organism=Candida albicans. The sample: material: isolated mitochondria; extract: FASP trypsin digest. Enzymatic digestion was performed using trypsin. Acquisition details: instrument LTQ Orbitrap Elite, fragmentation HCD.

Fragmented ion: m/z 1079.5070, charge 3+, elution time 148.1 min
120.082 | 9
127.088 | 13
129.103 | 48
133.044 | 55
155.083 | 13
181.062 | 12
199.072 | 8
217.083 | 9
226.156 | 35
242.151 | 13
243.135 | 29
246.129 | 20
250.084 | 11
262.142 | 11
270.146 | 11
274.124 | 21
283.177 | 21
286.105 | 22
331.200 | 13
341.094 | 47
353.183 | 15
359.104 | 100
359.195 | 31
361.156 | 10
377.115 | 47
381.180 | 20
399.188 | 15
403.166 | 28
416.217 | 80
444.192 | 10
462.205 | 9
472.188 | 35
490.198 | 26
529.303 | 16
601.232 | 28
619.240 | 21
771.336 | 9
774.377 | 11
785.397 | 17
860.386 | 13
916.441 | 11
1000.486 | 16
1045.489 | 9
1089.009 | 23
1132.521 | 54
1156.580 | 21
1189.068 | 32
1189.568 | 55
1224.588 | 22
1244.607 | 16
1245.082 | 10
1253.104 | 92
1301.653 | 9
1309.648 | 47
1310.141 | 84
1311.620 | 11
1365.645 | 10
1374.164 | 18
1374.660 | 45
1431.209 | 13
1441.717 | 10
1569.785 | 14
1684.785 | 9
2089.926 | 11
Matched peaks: 120.082 (immonium F), 127.088 (internal GP-CO), 133.044 (immonium C(cam)), 155.083 (internal GP), 199.072 (b2-H2O), 217.083 (b2), 226.156 (internal PK), 242.151 (internal LGA), 243.135 (internal LE), 246.129 (internal C[Carbamidomethyl]L-CO), 262.142 (y2), 274.124 (internal C[Carbamidomethyl]L), 283.177 (internal GPK), 359.104 (b3-H2O), 359.195 (y3), 361.156 (internal SC[Carbamidomethyl]L), 377.115 (b3), 399.188 (y4-NH3), 403.166 (internal C[Carbamidomethyl]LE), 416.217 (y4), 462.205 (a4), 472.188 (b4-H2O), 490.198 (b4), 529.303 (y5), 601.232 (b5-H2O), 619.240 (b5), 771.336 (b7-H2O), 774.377 (y7), 785.397 (y13 2+), 860.386 (b8), 916.441 (y15 2+), 1000.486 (y9), 1045.489 (y17 2+), 1089.009 (y18 2+), 1132.521 (y19 2+), 1156.580 (y10), 1189.068 (y20 2+), 1189.568 (y20 2+ isotope), 1224.588 (y21 2+), 1244.607 (y22-NH3 2+), 1253.104 (y22 2+), 1309.648 (y23 2+), 1310.141 (y23 2+ isotope), 1365.645 (y24-NH3 2+), 1374.164 (y24 2+), 1374.660 (y24 2+ isotope), 1441.717 (y12), 1569.785 (y13)
Best match: ESC[Carbamidomethyl]LELGALSSEEFDQWVRPENMIGPKD (prob. 0.99)
Backbone bonds with an ion: 20 of 27; Measured neutral mass: 3235.499 Da; Residues the ladder does not order: E1-S2, F14-D15, W17-V18, P20-E21, N22-M23, K27-D28